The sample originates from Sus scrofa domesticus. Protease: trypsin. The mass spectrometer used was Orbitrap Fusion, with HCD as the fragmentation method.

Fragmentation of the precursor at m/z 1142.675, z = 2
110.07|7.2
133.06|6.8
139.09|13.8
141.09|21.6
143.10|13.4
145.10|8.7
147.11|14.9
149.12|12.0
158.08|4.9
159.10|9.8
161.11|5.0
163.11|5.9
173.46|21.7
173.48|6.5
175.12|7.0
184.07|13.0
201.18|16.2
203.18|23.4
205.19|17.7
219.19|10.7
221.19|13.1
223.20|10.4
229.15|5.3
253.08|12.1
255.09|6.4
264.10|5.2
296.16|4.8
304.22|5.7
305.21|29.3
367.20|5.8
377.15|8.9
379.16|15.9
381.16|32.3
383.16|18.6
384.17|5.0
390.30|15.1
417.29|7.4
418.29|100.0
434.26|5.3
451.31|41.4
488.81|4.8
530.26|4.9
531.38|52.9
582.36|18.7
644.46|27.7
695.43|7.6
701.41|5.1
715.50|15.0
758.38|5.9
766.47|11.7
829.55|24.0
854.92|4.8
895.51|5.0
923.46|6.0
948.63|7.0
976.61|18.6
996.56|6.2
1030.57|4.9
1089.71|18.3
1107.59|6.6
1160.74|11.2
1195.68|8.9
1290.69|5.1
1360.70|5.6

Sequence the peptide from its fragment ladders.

The precursor, m/z 1142.675 with charge state 2+, has neutral mass 2283.335 Da.

Reading the y ions from the C-terminus, with water plus a proton (19.018) as the start:
y1 451.31: +432.29 = K(+304.21)
y2 582.36: +131.05 = M
y3 695.43: +113.07 = L/I
y4 766.47: +71.04 = A
y5 895.51: +129.04 = E
y6 996.56: +101.05 = T
y? 1195.68: +199.12 = a stretch that the mass alone does not identify
From the last y ion to the whole peptide (MH+): 1088.66 = a stretch that the mass alone does not identify

b-ion series, N-terminus onward, starting at 1.007 (a proton):
b1 418.29: +417.28 = L/I with the terminal +304.21
b2 531.38: +113.09 = L/I
b3 644.46: +113.08 = L/I
b4 715.50: +71.04 = A
b5 829.55: +114.05 = N
b6 976.61: +147.06 = F
b7 1089.71: +113.10 = L/I
b8 1160.74: +71.03 = A

Joining the ladders at b 1160.74 and y 996.56: 128.05 = Q

This spectrum was matched to (+304.21)-ILLANFLAQTEALMK(+304.21), which has a computed mass of 2283.349 Da. Note that the steps do not separate L from I.

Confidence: 99%
Fragment annotation: 390.30 a1, 418.29 b1, 451.31 y1, 531.38 b2, 582.36 y2, 644.46 b3, 695.43 y3, 715.50 b4, 766.47 y4, 829.55 b5, 895.51 y5, 976.61 b6, 996.56 y6, 1089.71 b7, 1107.59 y7-NH3, 1160.74 b8, 1195.68 y8